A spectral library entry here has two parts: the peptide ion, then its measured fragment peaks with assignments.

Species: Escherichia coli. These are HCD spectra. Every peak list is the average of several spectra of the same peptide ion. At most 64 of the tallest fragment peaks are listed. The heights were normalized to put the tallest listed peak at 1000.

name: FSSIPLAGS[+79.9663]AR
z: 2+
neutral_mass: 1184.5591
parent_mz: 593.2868
mz: [84.045, 84.081, 86.097, 101.071, 102.055, 104.053, 110.072, 120.081, 129.102, 130.086, 136.062, 136.076, 143.118, 147.113, 155.118, 157.133, 158.064, 162.091, 171.113, 173.128, 175.119, 183.149, 185.128, 185.165, 189.102, 201.123, 207.113, 217.097, 235.108, 235.119, 239.095, 246.156, 260.197, 263.139, 282.181, 285.009, 286.118, 299.061, 304.129, 322.140, 327.190, 355.070, 371.207, 372.199, 376.178, 389.217, 407.229, 417.213, 443.236, 541.212, 556.320, 584.315, 599.376, 616.359, 635.362, 636.347, 653.373, 654.300, 671.383, 700.421, 734.403, 751.349, 853.489, 940.521]
relInt: [39, 70, 317, 18, 27, 41, 103, 316, 103, 52, 40, 44, 21, 85, 56, 31, 58, 22, 17, 114, 78, 79, 18, 22, 18, 52, 93, 122, 101, 18, 23, 75, 42, 18, 17, 43, 233, 24, 493, 77, 97, 107, 18, 60, 86, 61, 55, 38, 98, 46, 55, 37, 79, 15, 26, 25, 1000, 18, 63, 26, 25, 199, 60, 22]
label: [null, null, "imm L/I", null, null, null, null, "imm F", null, null, null, null, null, null, null, "int(LA-CO)", null, null, null, "int(SI-CO)", "y1", null, "int(LA)", null, null, "int(SI)", "a2", "b2-H2O", "b2", null, null, "y2", null, null, "int(PLA)", null, null, null, "b3-H2O", "b3", "y7-H3PO4++", null, null, "y4-H3PO4", "y7++", null, null, "b4-H2O", "y5-H3PO4", "y5", "y6-H3PO4", null, null, null, null, null, "y7-H3PO4", "y6", null, null, null, "y7", "y9-H3PO4", "y10-H3PO4"]
Estimated confidence: 99%

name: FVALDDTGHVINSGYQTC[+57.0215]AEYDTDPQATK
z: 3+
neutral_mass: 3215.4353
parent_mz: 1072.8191
mz: [120.081, 129.102, 136.076, 147.113, 175.119, 202.083, 212.103, 219.149, 226.119, 230.114, 232.075, 247.144, 248.161, 262.086, 292.129, 297.156, 318.181, 319.197, 361.117, 398.203, 444.154, 526.299, 544.309, 546.309, 659.336, 760.384, 875.412, 956.451, 1038.476, 1055.515, 1074.526, 1167.516, 1168.575, 1238.554, 1282.640, 1398.583, 1426.693, 1499.639, 1589.757]
relInt: [323, 57, 214, 72, 34, 40, 53, 425, 106, 48, 50, 317, 83, 68, 54, 97, 227, 161, 74, 52, 36, 70, 1000, 51, 89, 145, 212, 83, 273, 141, 95, 177, 202, 166, 64, 86, 65, 88, 79]
label: ["imm F", "y1-H2O", "imm Y", "y1", null, "int(NS)", "int(QT-H2O)", "a2", "int(PQ)", "int(QT)", "int(C[+57.0215]A)", "b2", "y2", "int(TC[+57.0215])", "int(YQ)", "int(PQA)", "b3", "y3", "int(C[+57.0215]AE)", "int(PQAT)", null, "y5-H2O", "y5", null, "y6", "y7", "y8", "b9", "y9", "b10", null, "y10", null, "y11", "b12", "y12", "b14", "y13", "b15"]
Estimated confidence: 99%

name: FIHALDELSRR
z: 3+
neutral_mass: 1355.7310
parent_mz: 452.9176
mz: [97.266, 102.055, 110.072, 112.087, 115.087, 120.081, 129.102, 136.076, 143.118, 146.060, 147.113, 157.134, 158.059, 158.092, 166.061, 169.097, 171.113, 173.128, 175.119, 181.109, 185.128, 187.144, 197.128, 200.139, 201.124, 209.103, 215.139, 219.076, 233.092, 233.165, 240.134, 251.150, 266.172, 278.113, 288.203, 304.176, 311.208, 330.693, 332.161, 339.203, 353.219, 354.178, 366.200, 380.208, 389.250, 398.218, 401.226, 401.286, 403.895, 424.291, 425.250, 437.214, 444.748, 480.267, 530.330, 539.791, 540.284, 548.796, 566.256, 629.399, 726.409, 733.373, 743.439, 758.379]
relInt: [88, 65, 905, 77, 62, 1000, 171, 645, 166, 122, 88, 194, 82, 64, 66, 96, 98, 100, 652, 132, 89, 144, 62, 66, 101, 390, 62, 95, 90, 661, 178, 77, 194, 196, 94, 87, 114, 453, 77, 246, 78, 150, 887, 68, 133, 125, 99, 194, 59, 71, 70, 192, 203, 733, 175, 68, 101, 692, 70, 284, 70, 82, 139, 79]
label: [null, "imm E", "imm H", "imm R-NH3", null, "imm F", null, null, null, null, null, "int(AL-CO)", null, "y1-NH3", null, null, null, "int(LS-CO)", "y1", "int(HA-CO)", "int(AL)", null, null, null, "int(LS)", "int(HA)", null, null, null, "a2", null, "int(IH)", "y4++", null, null, null, null, "y5++", null, null, null, null, "y9+++", "b3-H2O", null, "b3", "y3-NH3", null, "y10+++", null, null, "int(HALD)", "y7++", "y8++", null, "y9-H2O++", "y9-NH3++", "y9++", null, null, null, null, null, "y6-NH3"]
Estimated confidence: 99%

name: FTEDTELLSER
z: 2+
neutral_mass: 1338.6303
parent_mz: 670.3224
mz: [101.072, 102.055, 110.072, 116.071, 120.081, 129.102, 130.087, 136.076, 143.082, 147.113, 158.093, 159.092, 161.092, 169.098, 171.077, 175.119, 176.107, 177.102, 186.091, 189.087, 197.129, 199.072, 201.124, 203.102, 205.097, 210.025, 212.041, 212.103, 213.087, 215.103, 215.139, 221.129, 231.098, 231.114, 243.134, 244.166, 245.077, 249.124, 285.040, 304.162, 322.188, 328.114, 360.156, 391.194, 439.146, 457.157, 483.105, 504.278, 582.271, 617.363, 706.373, 738.360, 746.405, 839.409, 847.453, 944.469, 962.480, 1073.510, 1091.522, 1130.501, 1151.435, 1174.559, 1192.569, 1202.554]
relInt: [52, 96, 194, 180, 1000, 268, 52, 244, 186, 100, 54, 49, 222, 60, 80, 407, 571, 67, 64, 200, 68, 60, 48, 121, 58, 454, 206, 101, 69, 58, 52, 664, 160, 348, 71, 106, 61, 281, 129, 59, 90, 84, 93, 327, 53, 51, 82, 310, 255, 376, 72, 487, 288, 500, 495, 79, 622, 172, 851, 128, 420, 54, 270, 60]
label: [null, "imm E", null, null, "imm F", null, null, null, null, null, "y1-NH3", null, null, null, null, "y1", null, null, null, null, null, null, "int(LS)", "int(TE-CO)", null, null, null, null, "int(TE-H2O)", null, "int(EL-CO)", "a2", "int(TE)", "b2-H2O", "int(EL)", null, "int(ED)", "b2", null, "y2", null, null, "b3-H2O", "y3", null, null, null, "y4", null, "y5", null, null, "y6", null, "y7", "y8-H2O", "y8", "y9-H2O", "y9", null, null, "y10-H2O", "y10", null]
Estimated confidence: 99%

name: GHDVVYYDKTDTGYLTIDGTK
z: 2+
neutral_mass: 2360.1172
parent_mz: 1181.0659
mz: [129.103, 131.224, 131.280, 131.336, 147.113, 167.093, 178.062, 195.088, 210.026, 248.162, 292.106, 303.432, 305.182, 305.220, 310.115, 314.172, 380.159, 381.189, 409.183, 420.209, 480.257, 490.241, 508.252, 533.293, 572.250, 634.342, 643.319, 671.314, 747.429, 834.383, 864.404, 885.786, 906.430, 910.499, 914.922, 915.437, 949.403, 967.510, 977.482, 1026.511, 1068.557, 1077.510, 1084.026, 1084.527, 1121.153, 1159.569, 1163.069, 1163.553, 1164.037, 1172.067, 1178.562, 1183.591, 1284.633, 1293.583, 1294.570, 1394.662, 1395.667, 1412.722, 1527.756, 1690.827, 1691.803, 1692.839, 1728.781, 1853.880]
relInt: [74, 91, 154, 89, 72, 57, 47, 348, 67, 50, 70, 153, 710, 46, 739, 53, 57, 220, 1000, 471, 217, 55, 989, 200, 76, 326, 102, 576, 145, 294, 46, 72, 79, 62, 45, 60, 243, 130, 60, 114, 328, 73, 147, 236, 75, 85, 47, 194, 153, 279, 57, 94, 225, 141, 122, 50, 60, 185, 191, 158, 147, 56, 47, 130]
label: ["y1-H2O", null, null, null, "y1", "a2", null, "b2", null, "y2", "b3-H2O", null, "y3", null, "b3", "int(DVV)", null, "a4", "b4", "y4", "a5", "b5-H2O", "b5", "y5", null, "y6", "a6", "b6", "y7", "b7", "b15++", null, null, "y8", "b16++", "b16++ isotope", "b8", "y9", null, "y18++", "y10", "b9", "y19++", "y19++ isotope", null, null, null, null, null, "parent-H2O++", "b10", "y11", "y12", "b11", "b11 isotope", null, null, "y13", "y14", "y15", "y15 isotope", null, null, "y16"]
Estimated confidence: 99%